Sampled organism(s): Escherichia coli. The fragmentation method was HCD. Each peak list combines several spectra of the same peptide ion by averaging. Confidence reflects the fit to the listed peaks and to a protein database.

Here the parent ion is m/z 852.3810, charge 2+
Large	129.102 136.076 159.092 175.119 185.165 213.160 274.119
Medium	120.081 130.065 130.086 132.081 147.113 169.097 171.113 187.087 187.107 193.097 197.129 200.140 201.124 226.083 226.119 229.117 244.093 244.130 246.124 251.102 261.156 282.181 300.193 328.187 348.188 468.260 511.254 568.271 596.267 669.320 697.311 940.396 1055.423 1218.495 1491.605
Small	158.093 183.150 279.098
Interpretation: LVSWYDNET(+27.99)GYSNK
Certainty: confident, 98%
Chemical formula: C76H106N18O27; Theoretical neutral mass: 1702.7475 Da; Bonds covered: 11 of 13; From protein: Glyceraldehyde-3-phosphate dehydrogenase A (gapA, P0A9B2); Protein positions: 308-321; Taxon: Escherichia coli
Fragment annotation:
185.17 → a2
136.08 → Imm-Y
159.09 → Imm-W
129.10 → y1-H2O
213.16 → b2
274.12 → internal SW
246.12 → internal SW-CO
147.11 → y1
1218.50 → y10
1055.42 → y9
348.19 → y3
1491.61 → y12
261.16 → y2
568.27 → y5
130.09 → y1-NH3
940.40 → y8
300.19 → b3
511.25 → y4
697.31 → y6
282.18 → b3-H2O
244.09 → internal NE
244.13 → y2-NH3
187.11 → internal VS
251.10 → internal YS
468.26 → b4-H2O
226.08 → internal NE-H2O
169.10 → internal VS-H2O
279.10 → internal YD